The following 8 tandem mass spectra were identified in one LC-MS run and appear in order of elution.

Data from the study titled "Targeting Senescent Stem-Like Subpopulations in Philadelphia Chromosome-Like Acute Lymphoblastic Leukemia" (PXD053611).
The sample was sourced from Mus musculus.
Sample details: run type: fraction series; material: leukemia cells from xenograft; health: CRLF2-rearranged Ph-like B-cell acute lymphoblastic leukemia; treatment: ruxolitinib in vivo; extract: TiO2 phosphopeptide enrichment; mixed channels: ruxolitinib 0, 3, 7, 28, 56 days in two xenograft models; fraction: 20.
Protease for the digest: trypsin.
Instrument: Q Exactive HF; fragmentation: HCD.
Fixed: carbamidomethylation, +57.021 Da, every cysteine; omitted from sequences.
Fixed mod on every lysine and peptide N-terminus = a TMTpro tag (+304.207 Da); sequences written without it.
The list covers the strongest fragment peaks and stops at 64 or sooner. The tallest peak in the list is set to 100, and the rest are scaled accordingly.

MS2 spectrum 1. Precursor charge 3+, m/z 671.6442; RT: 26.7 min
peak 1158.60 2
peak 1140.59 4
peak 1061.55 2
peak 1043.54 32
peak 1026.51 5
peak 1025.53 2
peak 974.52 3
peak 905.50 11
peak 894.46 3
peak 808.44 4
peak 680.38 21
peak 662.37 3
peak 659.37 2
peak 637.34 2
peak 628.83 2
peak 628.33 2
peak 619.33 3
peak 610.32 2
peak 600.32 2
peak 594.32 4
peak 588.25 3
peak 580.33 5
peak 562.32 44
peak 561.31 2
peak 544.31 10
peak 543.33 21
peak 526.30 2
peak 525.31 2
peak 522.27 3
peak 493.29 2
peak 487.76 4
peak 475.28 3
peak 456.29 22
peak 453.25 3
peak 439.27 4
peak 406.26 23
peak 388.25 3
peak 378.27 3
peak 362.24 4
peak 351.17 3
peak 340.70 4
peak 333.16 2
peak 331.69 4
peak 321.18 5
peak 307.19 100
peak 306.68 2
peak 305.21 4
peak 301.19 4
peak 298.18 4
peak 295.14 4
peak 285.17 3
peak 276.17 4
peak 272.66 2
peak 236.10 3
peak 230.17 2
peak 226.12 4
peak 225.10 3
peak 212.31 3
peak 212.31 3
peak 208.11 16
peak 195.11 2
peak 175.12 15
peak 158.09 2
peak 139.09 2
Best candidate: TSS[+79.9663]PPSS[+79.9663]PQHSPALR
Est. probability: 98%
Cleavages seen: 8 of 14 | Protein: PR domain zinc finger protein 2 (Prdm2, A2A7B5) | Position in protein: 733-747 | Neutral mass: 2011.911 Da | Stretches of unproven order: S3-S7, P12-L14
Fragment ions: 175.12 [y1 +R]; 456.29 [y4 +PAL]; 543.33 [y5 +S]; 680.38 [y6 +H]; 340.70 [y6²⁺]; 808.44 [y7 +Q]; 905.50 [y8 +P]; 453.25 [y8²⁺]; 406.26 [b1 +T]; 493.29 [b2 +S]; 158.09 [y1-NH3]; 439.27 [y4-NH3]; 525.31 [y5-H2O]; 526.30 [y5-NH3]; 662.37 [y6-H2O]; 331.69 [y6-H2O²⁺]; 974.52 [y9-H3PO4]; 487.76 [y9-H3PO4²⁺]; 1061.55 [y10-H3PO4]; 1158.60 [y11-H3PO4]; 628.33 [y12-H3PO4²⁺]; 475.28 [b2-H2O]; 562.32 [b3-H3PO4]; 659.37 [b4-H3PO4]; 378.27 [a1]; 195.11 [int PP]; 225.10 [int HS]; 226.12 [int PQ]; 305.21 [intact tag]; 628.83 [y12-H3PO4²⁺+i]

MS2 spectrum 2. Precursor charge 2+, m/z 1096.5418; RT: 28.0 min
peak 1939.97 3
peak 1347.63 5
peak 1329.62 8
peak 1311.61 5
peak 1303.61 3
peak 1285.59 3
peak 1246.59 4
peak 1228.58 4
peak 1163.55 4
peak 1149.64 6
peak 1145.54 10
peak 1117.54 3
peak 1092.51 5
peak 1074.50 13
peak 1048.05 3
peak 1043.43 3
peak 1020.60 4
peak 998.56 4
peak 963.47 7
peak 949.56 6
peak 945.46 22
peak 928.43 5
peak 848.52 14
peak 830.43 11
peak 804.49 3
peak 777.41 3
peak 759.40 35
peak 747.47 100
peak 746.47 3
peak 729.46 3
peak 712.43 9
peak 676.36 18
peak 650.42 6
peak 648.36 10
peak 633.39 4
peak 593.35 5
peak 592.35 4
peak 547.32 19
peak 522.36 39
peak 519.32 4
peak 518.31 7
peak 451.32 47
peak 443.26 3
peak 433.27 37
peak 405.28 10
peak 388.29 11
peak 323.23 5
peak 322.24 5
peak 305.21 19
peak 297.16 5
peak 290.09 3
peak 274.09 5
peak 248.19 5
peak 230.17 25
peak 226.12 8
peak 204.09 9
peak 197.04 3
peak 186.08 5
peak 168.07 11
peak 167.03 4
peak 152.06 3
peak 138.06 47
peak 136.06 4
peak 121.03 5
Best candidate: QNET[+79.9663]ADEATTPQAK
Est. probability: 99%
Cleavages seen: 11 of 13 | Protein: Nucleolar and coiled-body phosphoprotein 1 (Nolc1, E9Q5C9) | Position in protein: 591-604 | Neutral mass: 2191.069 Da | Stretches of unproven order: T4-D6
Fragment ions: 451.32 [y1 +K]; 522.36 [y2 +A]; 650.42 [y3 +Q]; 747.47 [y4 +P]; 848.52 [y5 +T]; 949.56 [y6 +T]; 1020.60 [y7 +A]; 1149.64 [y8 +E]; 433.27 [b1 +Q]; 547.32 [b2 +N]; 676.36 [b3 +E]; 1043.43 [b6 +T[+79.9663]AD]; 633.39 [y3-NH3]; 729.46 [y4-H2O]; 759.40 [b4-H3PO4]; 830.43 [b5-H3PO4]; 945.46 [b6-H3PO4]; 1074.50 [b7-H3PO4]; 1145.54 [b8-H3PO4]; 1246.59 [b9-H3PO4]; 1347.63 [b10-H3PO4]; 405.28 [a1]; 519.32 [a2]; 648.36 [a3]; 226.12 [int PQ]; 297.16 [int PQA]; 305.21 [intact tag]

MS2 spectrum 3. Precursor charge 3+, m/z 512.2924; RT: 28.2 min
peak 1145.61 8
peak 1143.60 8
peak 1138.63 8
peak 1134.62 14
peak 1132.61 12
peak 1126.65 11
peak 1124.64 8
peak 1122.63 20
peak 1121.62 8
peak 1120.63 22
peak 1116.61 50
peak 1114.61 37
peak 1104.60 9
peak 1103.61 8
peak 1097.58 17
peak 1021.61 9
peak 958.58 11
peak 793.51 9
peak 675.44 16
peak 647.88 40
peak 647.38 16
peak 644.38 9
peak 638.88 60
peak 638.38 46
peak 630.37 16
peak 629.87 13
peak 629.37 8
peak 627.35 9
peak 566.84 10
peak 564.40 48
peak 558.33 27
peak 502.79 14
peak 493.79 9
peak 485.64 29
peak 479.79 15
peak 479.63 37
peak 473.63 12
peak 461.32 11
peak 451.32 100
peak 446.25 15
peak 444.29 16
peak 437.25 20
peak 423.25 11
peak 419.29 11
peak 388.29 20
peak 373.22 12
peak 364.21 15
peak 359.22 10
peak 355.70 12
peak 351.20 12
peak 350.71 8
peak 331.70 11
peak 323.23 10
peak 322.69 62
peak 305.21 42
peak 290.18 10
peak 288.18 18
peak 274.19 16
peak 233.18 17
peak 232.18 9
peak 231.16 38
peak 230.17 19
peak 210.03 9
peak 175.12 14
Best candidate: RNS[+79.9663]TQLK
Est. probability: 99%
Cleavages seen: 5 of 6 | Protein: Pericentriolar material 1 protein (Pcm1, Q9R0L6) | Position in protein: 1299-1305 | Neutral mass: 1533.855 Da | Stretches of unproven order: T4-Q5
Fragment ions: 451.32 [y1 +K]; 564.40 [y2 +L]; 793.51 [y4 +TQ]; 461.32 [b1 +R]; 231.16 [b1²⁺]; 288.18 [b2²⁺ +N]; 675.44 [y3-NH3]; 558.33 [b2-NH3]; 644.38 [b3-H3PO4]; 322.69 [b3-H3PO4²⁺]; 373.22 [b4-H3PO4²⁺]; 437.25 [b5-H3PO4²⁺]; 493.79 [b6-H3PO4²⁺]; 479.63 [p-H3PO4³⁺]; 305.21 [intact tag]

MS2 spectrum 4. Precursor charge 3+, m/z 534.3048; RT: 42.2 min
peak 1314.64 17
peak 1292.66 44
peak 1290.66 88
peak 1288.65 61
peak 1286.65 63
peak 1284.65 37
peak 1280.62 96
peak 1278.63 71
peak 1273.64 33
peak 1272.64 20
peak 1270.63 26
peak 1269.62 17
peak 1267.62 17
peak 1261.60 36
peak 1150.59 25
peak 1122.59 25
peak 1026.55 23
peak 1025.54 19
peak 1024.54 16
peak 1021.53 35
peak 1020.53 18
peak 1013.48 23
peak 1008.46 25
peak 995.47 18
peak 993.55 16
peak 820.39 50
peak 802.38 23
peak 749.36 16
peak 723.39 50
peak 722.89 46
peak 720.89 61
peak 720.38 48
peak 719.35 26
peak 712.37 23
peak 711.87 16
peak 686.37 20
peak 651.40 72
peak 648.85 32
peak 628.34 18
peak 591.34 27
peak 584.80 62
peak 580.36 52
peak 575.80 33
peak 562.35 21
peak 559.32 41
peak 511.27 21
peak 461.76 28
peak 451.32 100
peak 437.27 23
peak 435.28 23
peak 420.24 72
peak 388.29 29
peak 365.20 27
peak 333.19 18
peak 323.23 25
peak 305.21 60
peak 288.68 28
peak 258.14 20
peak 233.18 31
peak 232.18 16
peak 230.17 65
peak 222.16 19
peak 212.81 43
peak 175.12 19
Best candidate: DRCTLAEK
Est. probability: 99%
Cleavages seen: 5 of 7 | Protein: Cofilin-1 (Cfl1, P18760) | Position in protein: 145-152 | Neutral mass: 1599.893 Da | Stretches of unproven order: C3-L5
Fragment ions: 451.32 [y1 +K]; 580.36 [y2 +E]; 651.40 [y3 +A]; 591.34 [y7²⁺]; 420.24 [b1 +D]; 288.68 [b2²⁺ +R]; 511.27 [b6²⁺]; 1150.59 [b7 +E]; 575.80 [b7²⁺]; 562.35 [y2-H2O]; 559.32 [b2-NH3]; 719.35 [b3-NH3]; 820.39 [b4-NH3]; 1122.59 [a7]; 305.21 [intact tag]

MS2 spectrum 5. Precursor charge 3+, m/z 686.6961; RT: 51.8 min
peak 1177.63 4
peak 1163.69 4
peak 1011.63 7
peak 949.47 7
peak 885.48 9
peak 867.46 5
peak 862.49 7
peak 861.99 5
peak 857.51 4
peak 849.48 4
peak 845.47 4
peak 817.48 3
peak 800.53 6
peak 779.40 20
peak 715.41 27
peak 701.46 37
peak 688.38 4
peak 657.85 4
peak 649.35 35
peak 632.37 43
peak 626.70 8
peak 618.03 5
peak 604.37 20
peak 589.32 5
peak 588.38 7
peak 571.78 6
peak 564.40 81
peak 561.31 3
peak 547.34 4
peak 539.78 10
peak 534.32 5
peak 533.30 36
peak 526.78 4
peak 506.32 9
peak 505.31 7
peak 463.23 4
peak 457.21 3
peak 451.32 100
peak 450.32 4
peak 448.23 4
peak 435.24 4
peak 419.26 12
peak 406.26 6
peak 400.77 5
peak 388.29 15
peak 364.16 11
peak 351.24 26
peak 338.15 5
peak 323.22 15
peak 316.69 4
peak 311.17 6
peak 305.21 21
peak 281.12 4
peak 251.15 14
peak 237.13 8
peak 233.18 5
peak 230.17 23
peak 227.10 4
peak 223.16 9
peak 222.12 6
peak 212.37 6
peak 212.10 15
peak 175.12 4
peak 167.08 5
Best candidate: NNVM[+15.9949]TS[+79.9663]PNVHLK
Est. probability: 85%
Alternative assignments: NNVM[+15.9949]T[+79.9663]SPNVHLK - 15%
Same sequence; the site is what is uncertain.
Cleavages seen: 9 of 11 | Protein: Centromere protein C (Cenpc, P49452) | Position in protein: 607-618 | Neutral mass: 2057.066 Da | Stretches of unproven order: T5-S6, P7-N8
Fragment ions (first sequence): 451.32 [y1 +K]; 564.40 [y2 +L]; 701.46 [y3 +H]; 351.24 [y3²⁺]; 800.53 [y4 +V]; 400.77 [y4²⁺]; 1011.63 [y6 +PN]; 506.32 [y6²⁺]; 419.26 [b1 +N]; 533.30 [b2 +N]; 632.37 [b3 +V]; 779.40 [b4 +M[+15.9949]]; 715.41 [b4-CH4SO]; 949.47 [b6-H3PO4]; 505.31 [a2]; 604.37 [a3]; 212.10 [int PN]; 223.16 [int HL-CO]; 237.13 [int VH]; 251.15 [int HL]; 311.17 [int PNV]; 448.23 [int PNVH]; 561.31 [int PNVHL]; 305.21 [intact tag]

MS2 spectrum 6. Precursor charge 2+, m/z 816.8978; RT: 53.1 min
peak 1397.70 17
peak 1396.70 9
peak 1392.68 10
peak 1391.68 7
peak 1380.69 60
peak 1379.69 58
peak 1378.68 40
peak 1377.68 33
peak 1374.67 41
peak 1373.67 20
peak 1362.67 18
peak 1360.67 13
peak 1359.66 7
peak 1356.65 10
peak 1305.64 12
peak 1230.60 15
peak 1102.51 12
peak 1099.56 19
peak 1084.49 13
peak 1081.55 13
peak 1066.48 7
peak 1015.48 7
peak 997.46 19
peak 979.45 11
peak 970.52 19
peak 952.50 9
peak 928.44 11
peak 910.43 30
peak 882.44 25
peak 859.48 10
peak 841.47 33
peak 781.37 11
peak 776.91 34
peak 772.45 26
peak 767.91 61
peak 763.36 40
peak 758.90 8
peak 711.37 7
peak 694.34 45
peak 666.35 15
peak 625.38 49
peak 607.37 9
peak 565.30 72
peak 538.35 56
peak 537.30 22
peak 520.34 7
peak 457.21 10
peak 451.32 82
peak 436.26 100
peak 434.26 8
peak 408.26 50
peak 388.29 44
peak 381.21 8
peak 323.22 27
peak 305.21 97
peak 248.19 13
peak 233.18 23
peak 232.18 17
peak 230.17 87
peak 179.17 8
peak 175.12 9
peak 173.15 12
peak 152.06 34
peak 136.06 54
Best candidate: MEES[+79.9663]FSSK
Est. probability: 85%
Alternative assignments: MEESFS[+79.9663]SK - 15%
Same sequence; the site is what is uncertain.
Cleavages seen: 7 of 7 | Protein: Lamina-associated polypeptide 2, isoforms beta/delta/epsilon/gamma (Tmpo, Q61029) | Position in protein: 381-388 | Neutral mass: 1631.781 Da | Stretches of unproven order: none
Fragment ions (first sequence): 451.32 [y1 +K]; 538.35 [y2 +S]; 625.38 [y3 +S]; 772.45 [y4 +F]; 436.26 [b1 +M]; 565.30 [b2 +E]; 694.34 [b3 +E]; 520.34 [y2-H2O]; 607.37 [y3-H2O]; 841.47 [y5-H3PO4]; 970.52 [y6-H3PO4]; 1099.56 [y7-H3PO4]; 763.36 [b4-H3PO4]; 910.43 [b5-H3PO4]; 997.46 [b6-H3PO4]; 1084.49 [b7-H3PO4]; 408.26 [a1]; 537.30 [a2]; 666.35 [a3]; 767.91 [p-H3PO4²⁺]; 305.21 [intact tag]

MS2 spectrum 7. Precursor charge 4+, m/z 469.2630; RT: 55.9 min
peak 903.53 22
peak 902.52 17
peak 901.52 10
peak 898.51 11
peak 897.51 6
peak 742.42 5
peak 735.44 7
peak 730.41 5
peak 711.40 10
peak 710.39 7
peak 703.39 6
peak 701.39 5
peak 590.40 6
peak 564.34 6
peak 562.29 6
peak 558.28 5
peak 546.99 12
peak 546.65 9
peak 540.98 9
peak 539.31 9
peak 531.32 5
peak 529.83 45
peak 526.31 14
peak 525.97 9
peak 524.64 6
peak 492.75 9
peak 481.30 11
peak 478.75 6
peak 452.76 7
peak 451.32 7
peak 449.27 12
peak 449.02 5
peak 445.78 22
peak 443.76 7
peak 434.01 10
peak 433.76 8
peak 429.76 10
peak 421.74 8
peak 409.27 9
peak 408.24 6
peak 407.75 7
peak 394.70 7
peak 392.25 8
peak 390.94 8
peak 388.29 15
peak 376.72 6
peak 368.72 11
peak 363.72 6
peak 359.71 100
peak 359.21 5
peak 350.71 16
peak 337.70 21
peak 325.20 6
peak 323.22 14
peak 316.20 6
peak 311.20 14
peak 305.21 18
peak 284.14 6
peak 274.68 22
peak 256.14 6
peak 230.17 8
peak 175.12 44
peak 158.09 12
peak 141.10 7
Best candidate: SRTS[+79.9663]PAPWKR
Est. probability: 95%
Cleavages seen: 7 of 9 | Protein: Serine/arginine repetitive matrix protein 2 (Srrm2, Q8BTI8) | Position in protein: 1810-1819 | Neutral mass: 1873.023 Da | Stretches of unproven order: P7-K9
Fragment ions: 175.12 [y1 +R]; 445.78 [y4²⁺ +PWK]; 481.30 [y5²⁺ +A]; 529.83 [y6²⁺ +P]; 392.25 [b1 +S]; 274.68 [b2²⁺ +R]; 325.20 [b3²⁺ +T]; 492.75 [b6²⁺ +S[+79.9663]PA]; 158.09 [y1-NH3]; 590.40 [y2-NH3]; 564.34 [y7-H3PO4²⁺]; 531.32 [b2-NH3]; 316.20 [b3-H2O²⁺]; 359.71 [b4-H3PO4²⁺]; 408.24 [b5-H3PO4²⁺]; 443.76 [b6-H3PO4²⁺]; 256.14 [int PW-CO]; 284.14 [int PW]; 305.21 [intact tag]

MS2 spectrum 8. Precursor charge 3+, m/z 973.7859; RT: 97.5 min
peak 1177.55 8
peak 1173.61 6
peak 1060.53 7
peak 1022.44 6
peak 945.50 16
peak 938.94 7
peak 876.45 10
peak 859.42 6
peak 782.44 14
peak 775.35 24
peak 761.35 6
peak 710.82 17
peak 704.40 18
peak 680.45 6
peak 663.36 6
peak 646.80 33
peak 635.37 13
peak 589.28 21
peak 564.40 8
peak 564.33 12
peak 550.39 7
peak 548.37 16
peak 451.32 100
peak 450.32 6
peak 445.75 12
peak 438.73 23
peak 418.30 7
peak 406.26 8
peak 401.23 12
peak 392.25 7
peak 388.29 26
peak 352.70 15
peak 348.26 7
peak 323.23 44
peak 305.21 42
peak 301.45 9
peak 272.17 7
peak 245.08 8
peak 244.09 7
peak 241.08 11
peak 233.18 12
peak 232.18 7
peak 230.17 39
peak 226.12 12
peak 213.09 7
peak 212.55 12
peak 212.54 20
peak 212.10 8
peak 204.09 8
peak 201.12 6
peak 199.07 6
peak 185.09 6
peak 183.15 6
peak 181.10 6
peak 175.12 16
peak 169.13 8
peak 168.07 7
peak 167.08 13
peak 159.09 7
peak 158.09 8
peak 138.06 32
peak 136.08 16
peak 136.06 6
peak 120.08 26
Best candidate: GRADGDWDDQEVLDYFS[+79.9663]DK
Est. probability: 99%
Cleavages seen: 8 of 18 | Protein: Bcl-2-associated transcription factor 1 (Bclaf1, Q8K019) | Position in protein: 367-385 | Neutral mass: 2918.336 Da | Stretches of unproven order: G1-D4, G5-D6, W7-D8, V12-D14, Y15-D18
Fragment ions: 451.32 [y1 +K]; 704.40 [b4]; 352.70 [b4²⁺]; 876.45 [b6 +GD]; 438.73 [b6²⁺]; 1177.55 [b8 +WD]; 589.28 [b8²⁺]; 646.80 [b9²⁺ +D]; 710.82 [b10²⁺ +Q]; 775.35 [b11²⁺ +E]; 938.94 [b14²⁺ +VLD]; 635.37 [y3-H3PO4]; 782.44 [y4-H3PO4]; 945.50 [y5-H3PO4]; 1060.53 [y6-H3PO4]; 1173.61 [y7-H3PO4]; 859.42 [b6-NH3]; 244.09 [int DQ]; 120.08 [imm. F]; 136.08 [imm. Y]; 159.09 [imm. W]; 305.21 [intact tag]